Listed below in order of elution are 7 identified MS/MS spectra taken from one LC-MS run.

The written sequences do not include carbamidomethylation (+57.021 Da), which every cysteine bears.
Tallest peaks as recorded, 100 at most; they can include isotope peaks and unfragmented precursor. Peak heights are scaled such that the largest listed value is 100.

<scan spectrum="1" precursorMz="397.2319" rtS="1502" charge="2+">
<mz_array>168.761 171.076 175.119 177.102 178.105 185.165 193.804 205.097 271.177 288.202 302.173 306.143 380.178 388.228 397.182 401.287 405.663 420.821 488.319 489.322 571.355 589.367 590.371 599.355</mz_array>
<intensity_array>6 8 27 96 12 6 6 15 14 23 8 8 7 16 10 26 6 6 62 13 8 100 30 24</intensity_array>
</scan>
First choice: GFTSILR (very strong)
Peak annotations:
- y(1) +R, 175.119
- y(2) +L, 288.202
- y(3) +I, 401.287
- y(4) +S, 488.319
- y(5) +T, 589.367
- b(2) +GF, 205.097
- b(3) +T, 306.143
- y(2)-NH3, 271.177
- y(5)-H2O, 571.355
- a(2), 177.102
- precursor-H2O^2+, 388.228
- internal TSI, 302.173
- a(2) isotope, 178.105
- y(4) isotope, 489.322
- y(5) isotope, 590.371

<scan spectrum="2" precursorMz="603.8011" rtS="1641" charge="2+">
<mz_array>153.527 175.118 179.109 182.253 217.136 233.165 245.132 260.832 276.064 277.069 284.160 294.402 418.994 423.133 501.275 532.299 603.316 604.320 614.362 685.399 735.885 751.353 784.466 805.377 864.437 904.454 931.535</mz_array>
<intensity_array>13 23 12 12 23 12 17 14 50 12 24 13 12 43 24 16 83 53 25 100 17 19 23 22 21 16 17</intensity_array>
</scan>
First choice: CDFVALAASPR (very strong)
Peak annotations:
- y(1) +R, 175.118
- y(5), 501.275
- y(6) +L, 614.362
- y(7) +A, 685.399
- y(8) +V, 784.466
- y(9) +F, 931.535
- b(2) +CD, 276.064
- b(3) +F, 423.133
- b(2) isotope, 277.069

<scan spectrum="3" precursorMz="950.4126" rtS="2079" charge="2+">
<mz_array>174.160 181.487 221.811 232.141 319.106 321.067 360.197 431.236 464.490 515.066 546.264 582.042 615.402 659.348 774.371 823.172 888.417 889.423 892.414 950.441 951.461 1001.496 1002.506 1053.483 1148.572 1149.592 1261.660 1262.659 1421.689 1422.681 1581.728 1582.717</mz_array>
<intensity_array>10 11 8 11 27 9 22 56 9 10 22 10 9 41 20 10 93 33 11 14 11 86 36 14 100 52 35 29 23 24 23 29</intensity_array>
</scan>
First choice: GNM[Oxidation]CCLFINDLDAGAGR (very strong)
Peak annotations:
- y(2) +GR, 232.141
- y(4) +GA, 360.197
- y(5) +A, 431.236
- y(6) +D, 546.264
- y(7) +L, 659.348
- y(8) +D, 774.371
- y(9) +N, 888.417
- y(10) +I, 1001.496
- y(11) +F, 1148.572
- y(12) +L, 1261.660
- y(13) +C, 1421.689
- y(14) +C, 1581.728
- b(3) +GNM[Oxidation], 319.106
- internal CC, 321.067
- y(9) isotope, 889.423
- y(10) isotope, 1002.506
- y(12) isotope, 1262.659
- y(13) isotope, 1422.681

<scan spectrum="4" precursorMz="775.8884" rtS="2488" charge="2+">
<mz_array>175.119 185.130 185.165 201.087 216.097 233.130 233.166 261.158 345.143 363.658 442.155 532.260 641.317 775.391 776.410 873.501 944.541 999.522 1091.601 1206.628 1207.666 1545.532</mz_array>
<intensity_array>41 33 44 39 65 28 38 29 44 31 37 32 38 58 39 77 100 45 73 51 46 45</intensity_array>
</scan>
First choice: SGAEDFASLANELVK (strong)
Peak annotations:
- y(8), 873.501
- y(9) +A, 944.541
- y(10) +F, 1091.601
- y(11) +D, 1206.628
- b(3) +SGA, 216.097
- b(4) +E, 345.143
- b(5)-H2O, 442.155
- internal LA, 185.130
- internal AE, 201.087

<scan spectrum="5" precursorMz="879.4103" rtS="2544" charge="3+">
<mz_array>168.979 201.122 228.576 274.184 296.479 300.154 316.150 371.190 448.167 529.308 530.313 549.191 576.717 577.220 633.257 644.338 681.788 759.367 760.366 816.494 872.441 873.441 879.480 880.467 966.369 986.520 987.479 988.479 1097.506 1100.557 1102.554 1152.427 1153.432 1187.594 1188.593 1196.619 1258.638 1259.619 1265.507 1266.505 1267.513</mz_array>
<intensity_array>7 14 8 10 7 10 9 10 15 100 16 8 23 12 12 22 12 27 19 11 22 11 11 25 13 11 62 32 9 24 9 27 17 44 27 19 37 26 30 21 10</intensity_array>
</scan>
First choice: M[Oxidation]SEGQAM[Oxidation]QAGELIASLDLDDPSAVR (very strong)
Peak annotations:
- y(2) +VR, 274.184
- y(5) +PSA, 529.308
- y(6) +D, 644.338
- y(7) +D, 759.367
- y(8) +L, 872.441
- y(9) +D, 987.479
- y(10) +L, 1100.557
- y(11) +S, 1187.594
- y(12) +A, 1258.638
- b(5), 549.191
- b(9), 966.369
- b(11) +GE, 1152.427
- b(12) +L, 1265.507
- internal SL, 201.122
- internal GEL, 300.154
- internal SLD, 316.150
- internal AGEL, 371.190
- y(5) isotope, 530.313
- y(7) isotope, 760.366
- y(8) isotope, 873.441
- y(9) isotope, 988.479
- b(11) isotope, 1153.432
- y(11) isotope, 1188.593
- b(12) isotope, 1266.505
- b(12) 2nd isotope, 1267.513

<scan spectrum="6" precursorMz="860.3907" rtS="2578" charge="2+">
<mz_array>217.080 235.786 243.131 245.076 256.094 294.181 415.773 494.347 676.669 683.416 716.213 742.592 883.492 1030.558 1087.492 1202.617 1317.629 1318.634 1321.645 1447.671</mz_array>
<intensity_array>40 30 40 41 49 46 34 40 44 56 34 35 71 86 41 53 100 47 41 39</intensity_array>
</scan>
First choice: ASDEDGDFAELYLFK (strong)
Peak annotations:
- y(2) +FK, 294.181
- y(5) +LYL, 683.416
- y(7) +AE, 883.492
- y(8) +F, 1030.558
- y(10) +GD, 1202.617
- y(11) +D, 1317.629
- b(3)-H2O, 256.094
- internal DE-CO, 217.080
- internal DE, 245.076
- y(11) isotope, 1318.634

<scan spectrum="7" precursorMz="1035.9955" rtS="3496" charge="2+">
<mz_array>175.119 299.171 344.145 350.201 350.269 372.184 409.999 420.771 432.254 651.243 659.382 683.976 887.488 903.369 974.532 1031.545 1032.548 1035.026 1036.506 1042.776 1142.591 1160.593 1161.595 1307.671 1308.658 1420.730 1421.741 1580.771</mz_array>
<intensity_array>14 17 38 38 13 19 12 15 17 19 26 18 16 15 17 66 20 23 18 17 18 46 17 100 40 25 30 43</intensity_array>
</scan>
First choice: DDIFCLFEGSLDNLGSLR (very strong)
Peak annotations:
- y(1) +R, 175.119
- y(4) +GSL, 432.254
- y(6) +NL, 659.382
- y(8) +LD, 887.488
- y(9) +S, 974.532
- y(10) +G, 1031.545
- y(11) +E, 1160.593
- y(12) +F, 1307.671
- y(13) +L, 1420.730
- y(14) +C, 1580.771
- b(3) +DDI, 344.145
- b(5) +FC, 651.243
- y(11)-H2O, 1142.591
- internal NLGS, 372.184
- y(10) isotope, 1032.548
- y(11) isotope, 1161.595
- y(13) isotope, 1421.741

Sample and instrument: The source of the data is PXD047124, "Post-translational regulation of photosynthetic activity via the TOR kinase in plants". The biological source of the sample is Nicotiana benthamiana. Conditions of this sample: material: leaf; treatment: biotin labelling; extract: streptavidin enrichment of biotinylated proteins. Digest: trypsin. Data were collected with HCD fragmentation on Q Exactive.